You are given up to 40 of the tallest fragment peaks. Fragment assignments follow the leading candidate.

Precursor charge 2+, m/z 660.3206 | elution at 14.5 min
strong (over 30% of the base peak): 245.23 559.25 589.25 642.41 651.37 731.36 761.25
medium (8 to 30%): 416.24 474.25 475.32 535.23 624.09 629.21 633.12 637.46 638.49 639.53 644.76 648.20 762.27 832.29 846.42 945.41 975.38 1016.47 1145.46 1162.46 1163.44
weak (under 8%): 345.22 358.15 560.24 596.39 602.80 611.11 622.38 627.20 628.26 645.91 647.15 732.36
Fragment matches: 345.22: b1+, 358.15: y3-NH3+, 474.25: b2+, 559.25: y5+, 560.24: y5+ isotope, 589.25: b3+, 629.21: b4-NH3+, 651.37: prec-H2O++, 731.36: y7+, 732.36: y7+ isotope, 761.25: b5+, 762.27: b5+ isotope, 832.29: b6+, 846.42: y8+, 945.41: b7+, 975.38: y9+, 1016.47: b8+, 1145.46: b9+
Leading candidate: (+229.16)-DEDGDALAER
Confidence: 0.99
Alternative assignments: none
Elemental formula: C50[13C]4H87N14[15N]O23
Calculated monoisotopic mass: 1318.6204 Da
Precursor error: +4.7 ppm
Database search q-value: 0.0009
Taxon: Homo sapiens
Measured neutral mass: 1318.627 Da
Order not fixed by the main ion series: G4-D5

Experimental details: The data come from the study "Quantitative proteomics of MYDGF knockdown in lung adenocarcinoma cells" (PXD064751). The sample was obtained from Homo sapiens. Proteins were subjected to digestion with trypsin. Acquisition details: instrument Orbitrap Fusion Lumos, fragmentation CID. The fragment scans are low resolution (about ±0.5 m/z).